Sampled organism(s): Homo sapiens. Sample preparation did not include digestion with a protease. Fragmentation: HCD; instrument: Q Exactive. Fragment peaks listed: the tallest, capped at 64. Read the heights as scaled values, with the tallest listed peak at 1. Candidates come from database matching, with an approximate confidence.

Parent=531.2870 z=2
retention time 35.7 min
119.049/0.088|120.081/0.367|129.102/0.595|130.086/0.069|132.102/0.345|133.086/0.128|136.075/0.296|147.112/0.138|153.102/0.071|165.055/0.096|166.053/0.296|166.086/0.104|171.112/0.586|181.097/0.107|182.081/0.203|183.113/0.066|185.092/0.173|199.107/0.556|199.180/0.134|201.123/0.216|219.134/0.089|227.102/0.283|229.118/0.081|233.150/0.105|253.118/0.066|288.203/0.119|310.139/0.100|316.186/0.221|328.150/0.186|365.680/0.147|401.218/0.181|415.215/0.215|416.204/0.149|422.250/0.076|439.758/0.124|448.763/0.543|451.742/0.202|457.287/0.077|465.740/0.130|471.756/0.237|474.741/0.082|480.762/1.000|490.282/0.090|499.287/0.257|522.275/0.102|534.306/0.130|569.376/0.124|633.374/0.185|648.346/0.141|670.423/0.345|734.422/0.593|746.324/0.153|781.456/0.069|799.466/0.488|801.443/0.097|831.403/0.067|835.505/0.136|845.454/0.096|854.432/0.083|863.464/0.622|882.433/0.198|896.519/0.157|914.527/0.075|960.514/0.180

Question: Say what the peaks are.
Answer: 132.102 [y1 +L] | 534.306 [y4 +RM[Oxidation]V] | 633.374 [y5 +V] | 734.422 [y6 +T] | 863.464 [y7 +E] | 960.514 [y8 +P] | 480.762 [y8^2] | 199.107 [b2 +TP] | 328.150 [b3 +E] | 831.403 [b7] | 416.204 [b7^2] | 465.740 [b8^2 +V] | 569.376 [y5-CH4SO] | 670.423 [y6-CH4SO] | 799.466 [y7-CH4SO] | 845.454 [y7-H2O] | 896.519 [y8-CH4SO] | 448.763 [y8-CH4SO^2] | 471.756 [y8-H2O^2] | 181.097 [b2-H2O] | 310.139 [b3-H2O] | 171.112 [a2] | 499.287 [precursor-CH4SO^2] | 522.275 [precursor-H2O^2]

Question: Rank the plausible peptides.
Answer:
- TPETVRM[Oxidation]VL | 0.99